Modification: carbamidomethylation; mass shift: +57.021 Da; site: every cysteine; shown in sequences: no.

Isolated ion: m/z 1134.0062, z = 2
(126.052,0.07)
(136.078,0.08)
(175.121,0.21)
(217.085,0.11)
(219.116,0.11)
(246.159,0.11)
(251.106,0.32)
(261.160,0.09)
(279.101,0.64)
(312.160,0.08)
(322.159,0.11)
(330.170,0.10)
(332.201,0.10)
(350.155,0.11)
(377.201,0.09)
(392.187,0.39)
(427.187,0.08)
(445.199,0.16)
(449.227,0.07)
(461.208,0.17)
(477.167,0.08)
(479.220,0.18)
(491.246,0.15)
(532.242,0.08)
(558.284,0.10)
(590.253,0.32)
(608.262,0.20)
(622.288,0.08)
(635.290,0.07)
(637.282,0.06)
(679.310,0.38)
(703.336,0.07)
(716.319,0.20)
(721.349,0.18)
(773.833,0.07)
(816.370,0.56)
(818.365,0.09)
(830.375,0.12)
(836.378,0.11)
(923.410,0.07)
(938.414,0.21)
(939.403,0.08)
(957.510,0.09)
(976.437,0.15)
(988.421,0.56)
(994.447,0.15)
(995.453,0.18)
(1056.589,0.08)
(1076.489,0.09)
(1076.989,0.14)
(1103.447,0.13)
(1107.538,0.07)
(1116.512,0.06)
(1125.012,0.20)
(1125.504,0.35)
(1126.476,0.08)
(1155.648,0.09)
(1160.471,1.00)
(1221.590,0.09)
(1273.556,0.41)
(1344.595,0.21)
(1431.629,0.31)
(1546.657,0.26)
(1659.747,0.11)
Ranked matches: {"DYLSELDSAIGDGDHGMNMAR": "99%"}
PTMs: none
Molecular formula: C92H143N27O36S2
Error: +15.3 ppm
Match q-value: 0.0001
Neutral mass: 2265.998 Da
Peak annotations: 136.08 imm(Y) | 175.12 y1+ | 217.09 internal-SE | 246.16 y2+ | 251.11 a2+ | 279.10 b2+ | 312.16 internal-LSE-H2O | 330.17 internal-LSE | 377.20 y3+ | 392.19 b3+ | 445.20 internal-SELD | 461.21 b4-H2O+ | 479.22 b4+ | 491.25 y4+ | 590.25 b5-H2O+ | 608.26 b5+ | 622.29 y5+ | 637.28 y12++ | 679.31 y6+ | 703.34 b6-H2O+ | 716.32 y14++ | 721.35 b6+ | 773.83 y15++ | 816.37 y7+ | 818.37 b7-H2O+ | 830.38 y16++ | 836.38 b7+ | 923.41 b8+ | 938.41 y18++ | 976.44 b9-H2O+ | 988.42 y9+ | 994.45 b9+ | 995.45 b9+ M+1 | 1076.49 y20++ | 1076.99 y20++ M+1 | 1103.45 y10+ | 1107.54 b10+ | 1160.47 y11+ | 1273.56 y12+ | 1344.60 y13+ | 1431.63 y14+ | 1546.66 y15+ | 1659.75 y16+

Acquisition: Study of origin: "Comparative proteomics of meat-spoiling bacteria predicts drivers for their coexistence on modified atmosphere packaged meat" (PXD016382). Conditions of this sample: material: bacterial cells; medium: meat simulation medium; time: exponential growth phase. Proteolysis: trypsin. Instrument: Q Exactive HF-X, HCD.